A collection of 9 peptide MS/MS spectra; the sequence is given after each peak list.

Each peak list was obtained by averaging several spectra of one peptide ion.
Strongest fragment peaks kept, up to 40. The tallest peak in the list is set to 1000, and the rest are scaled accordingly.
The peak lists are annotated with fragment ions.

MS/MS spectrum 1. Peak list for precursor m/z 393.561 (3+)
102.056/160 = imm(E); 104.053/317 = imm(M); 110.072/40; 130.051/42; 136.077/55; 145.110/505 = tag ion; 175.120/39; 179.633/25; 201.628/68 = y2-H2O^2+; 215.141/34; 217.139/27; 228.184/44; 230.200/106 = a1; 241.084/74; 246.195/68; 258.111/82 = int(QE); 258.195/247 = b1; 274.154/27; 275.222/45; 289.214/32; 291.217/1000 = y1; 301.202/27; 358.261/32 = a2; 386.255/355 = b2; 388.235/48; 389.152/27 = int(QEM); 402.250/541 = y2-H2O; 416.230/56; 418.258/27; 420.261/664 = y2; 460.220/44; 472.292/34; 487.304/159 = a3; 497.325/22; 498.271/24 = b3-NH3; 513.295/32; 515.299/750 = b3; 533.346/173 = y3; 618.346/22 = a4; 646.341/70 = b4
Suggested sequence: (itraq4)-IQEMIEK(itraq4) (confidence 0.99)
Bond coverage: 6 of 6

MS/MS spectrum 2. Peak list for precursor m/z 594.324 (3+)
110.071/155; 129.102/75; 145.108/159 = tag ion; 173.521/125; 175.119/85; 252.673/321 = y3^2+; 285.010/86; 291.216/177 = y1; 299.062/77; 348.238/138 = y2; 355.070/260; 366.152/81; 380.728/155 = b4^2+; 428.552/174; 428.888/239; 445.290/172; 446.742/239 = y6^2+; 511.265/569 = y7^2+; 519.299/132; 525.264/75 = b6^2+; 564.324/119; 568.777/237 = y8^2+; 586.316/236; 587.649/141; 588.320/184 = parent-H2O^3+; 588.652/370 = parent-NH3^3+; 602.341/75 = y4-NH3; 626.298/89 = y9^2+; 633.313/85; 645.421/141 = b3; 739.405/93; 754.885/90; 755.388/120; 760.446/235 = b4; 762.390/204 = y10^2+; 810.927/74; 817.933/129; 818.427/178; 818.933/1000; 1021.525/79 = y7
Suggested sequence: (itraq4)-IK(itraq4)DDEC(cam)IDRGK(itraq4) (confidence 0.99)
Bond coverage: 9 of 10

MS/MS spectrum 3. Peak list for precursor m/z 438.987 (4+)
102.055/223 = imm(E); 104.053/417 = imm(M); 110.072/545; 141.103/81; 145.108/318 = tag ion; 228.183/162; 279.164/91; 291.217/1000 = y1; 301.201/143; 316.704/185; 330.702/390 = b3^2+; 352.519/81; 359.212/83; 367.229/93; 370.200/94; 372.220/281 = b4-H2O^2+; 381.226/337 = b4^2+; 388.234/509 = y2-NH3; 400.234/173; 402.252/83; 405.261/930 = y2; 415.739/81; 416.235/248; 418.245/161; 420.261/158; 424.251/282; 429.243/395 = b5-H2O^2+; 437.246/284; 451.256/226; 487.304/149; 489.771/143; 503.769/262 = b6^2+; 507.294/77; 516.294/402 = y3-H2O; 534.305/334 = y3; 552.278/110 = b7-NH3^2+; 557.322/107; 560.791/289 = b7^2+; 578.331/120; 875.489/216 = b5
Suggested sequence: (itraq4)-K(itraq4)NETNMNVENK(itraq4) (confidence 0.99)
Bond coverage: 8 of 10

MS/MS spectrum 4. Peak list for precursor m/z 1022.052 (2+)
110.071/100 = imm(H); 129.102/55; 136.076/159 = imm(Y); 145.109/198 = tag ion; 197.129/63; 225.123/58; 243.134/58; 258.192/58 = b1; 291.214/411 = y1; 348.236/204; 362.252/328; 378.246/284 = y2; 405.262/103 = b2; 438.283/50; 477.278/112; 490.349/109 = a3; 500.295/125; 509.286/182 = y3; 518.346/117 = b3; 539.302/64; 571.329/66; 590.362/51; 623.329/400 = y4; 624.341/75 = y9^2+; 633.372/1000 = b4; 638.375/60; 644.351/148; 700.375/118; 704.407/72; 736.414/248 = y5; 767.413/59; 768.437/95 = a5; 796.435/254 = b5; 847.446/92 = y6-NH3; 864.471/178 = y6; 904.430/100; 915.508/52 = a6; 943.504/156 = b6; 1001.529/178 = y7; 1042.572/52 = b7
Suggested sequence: (itraq4)-IFIDYFVHQINMSK(itraq4) (confidence 0.99)
Bond coverage: 13 of 13

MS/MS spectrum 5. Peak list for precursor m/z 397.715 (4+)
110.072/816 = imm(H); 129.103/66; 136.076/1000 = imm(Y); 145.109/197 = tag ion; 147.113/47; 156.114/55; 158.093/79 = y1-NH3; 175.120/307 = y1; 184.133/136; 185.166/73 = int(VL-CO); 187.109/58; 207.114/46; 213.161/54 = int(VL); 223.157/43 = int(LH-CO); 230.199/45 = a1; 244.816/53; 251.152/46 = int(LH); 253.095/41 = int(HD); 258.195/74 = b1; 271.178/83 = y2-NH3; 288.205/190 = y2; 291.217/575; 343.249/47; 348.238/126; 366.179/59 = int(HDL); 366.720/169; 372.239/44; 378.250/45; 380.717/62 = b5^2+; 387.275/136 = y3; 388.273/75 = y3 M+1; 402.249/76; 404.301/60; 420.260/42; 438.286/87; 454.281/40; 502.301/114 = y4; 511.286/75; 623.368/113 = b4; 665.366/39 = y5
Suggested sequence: (itraq4)-IHDLHYYDVLR (confidence 0.99)
Bond coverage: 8 of 10

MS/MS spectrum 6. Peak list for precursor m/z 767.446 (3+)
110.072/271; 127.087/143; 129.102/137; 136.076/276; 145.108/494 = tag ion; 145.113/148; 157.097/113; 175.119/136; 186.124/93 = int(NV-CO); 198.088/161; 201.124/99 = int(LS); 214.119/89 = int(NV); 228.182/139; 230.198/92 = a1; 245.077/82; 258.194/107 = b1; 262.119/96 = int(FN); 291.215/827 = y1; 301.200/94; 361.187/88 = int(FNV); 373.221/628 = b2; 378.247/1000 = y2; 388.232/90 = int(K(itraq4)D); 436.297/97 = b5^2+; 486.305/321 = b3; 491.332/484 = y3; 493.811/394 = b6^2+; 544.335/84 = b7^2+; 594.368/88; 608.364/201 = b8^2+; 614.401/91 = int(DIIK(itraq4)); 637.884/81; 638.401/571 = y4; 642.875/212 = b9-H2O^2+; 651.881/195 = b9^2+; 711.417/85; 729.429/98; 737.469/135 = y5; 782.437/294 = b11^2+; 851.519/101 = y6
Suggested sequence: (itraq4)-IDIIK(itraq4)DTQSFNVFLSK(itraq4) (confidence 0.99)
Bond coverage: 14 of 15

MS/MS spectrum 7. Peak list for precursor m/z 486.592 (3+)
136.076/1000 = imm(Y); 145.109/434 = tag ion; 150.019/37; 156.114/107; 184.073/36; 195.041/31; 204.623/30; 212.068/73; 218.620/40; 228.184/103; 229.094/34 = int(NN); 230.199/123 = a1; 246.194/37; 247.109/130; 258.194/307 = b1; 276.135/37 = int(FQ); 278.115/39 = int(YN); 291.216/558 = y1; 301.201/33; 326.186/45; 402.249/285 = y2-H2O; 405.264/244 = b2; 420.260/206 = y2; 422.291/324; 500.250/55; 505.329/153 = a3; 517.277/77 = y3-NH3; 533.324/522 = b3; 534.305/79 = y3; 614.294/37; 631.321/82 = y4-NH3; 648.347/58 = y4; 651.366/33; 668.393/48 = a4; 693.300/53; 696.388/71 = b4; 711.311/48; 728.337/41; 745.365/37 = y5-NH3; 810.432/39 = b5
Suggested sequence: (itraq4)-LFQYNNNEK(itraq4) (confidence 0.99)
Bond coverage: 8 of 8

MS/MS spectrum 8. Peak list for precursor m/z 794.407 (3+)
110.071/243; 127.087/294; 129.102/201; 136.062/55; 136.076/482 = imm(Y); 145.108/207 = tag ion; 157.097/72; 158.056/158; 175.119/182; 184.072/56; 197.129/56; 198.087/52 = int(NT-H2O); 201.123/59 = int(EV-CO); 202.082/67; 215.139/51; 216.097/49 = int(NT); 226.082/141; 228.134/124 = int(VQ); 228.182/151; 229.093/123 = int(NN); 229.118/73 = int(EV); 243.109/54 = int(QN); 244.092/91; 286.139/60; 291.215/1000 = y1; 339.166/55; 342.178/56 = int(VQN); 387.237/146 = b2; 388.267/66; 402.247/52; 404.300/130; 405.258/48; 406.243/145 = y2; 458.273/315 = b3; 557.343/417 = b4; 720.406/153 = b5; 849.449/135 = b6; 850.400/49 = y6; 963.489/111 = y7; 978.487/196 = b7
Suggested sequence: (itraq4)-IEAVYEEVQNVINNTDDK(itraq4) (confidence 0.99)
Bond coverage: 10 of 17

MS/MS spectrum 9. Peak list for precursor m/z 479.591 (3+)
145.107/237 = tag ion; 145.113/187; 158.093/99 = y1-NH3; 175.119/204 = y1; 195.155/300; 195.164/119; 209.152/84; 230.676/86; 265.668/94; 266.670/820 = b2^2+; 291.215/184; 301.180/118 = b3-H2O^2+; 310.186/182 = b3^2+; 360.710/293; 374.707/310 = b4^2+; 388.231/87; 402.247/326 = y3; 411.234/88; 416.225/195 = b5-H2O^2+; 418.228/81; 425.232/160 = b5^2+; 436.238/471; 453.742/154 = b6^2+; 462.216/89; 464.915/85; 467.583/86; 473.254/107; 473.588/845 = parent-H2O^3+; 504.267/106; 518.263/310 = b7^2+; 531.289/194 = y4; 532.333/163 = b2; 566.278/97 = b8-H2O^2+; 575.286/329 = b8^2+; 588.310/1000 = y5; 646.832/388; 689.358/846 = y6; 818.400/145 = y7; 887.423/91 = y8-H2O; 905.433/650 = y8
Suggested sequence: (itraq4)-K(itraq4)DSETGENIR (confidence 0.99)
Bond coverage: 8 of 9

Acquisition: Sample source (organism): Plasmodium falciparum. The data were collected using HCD fragmentation.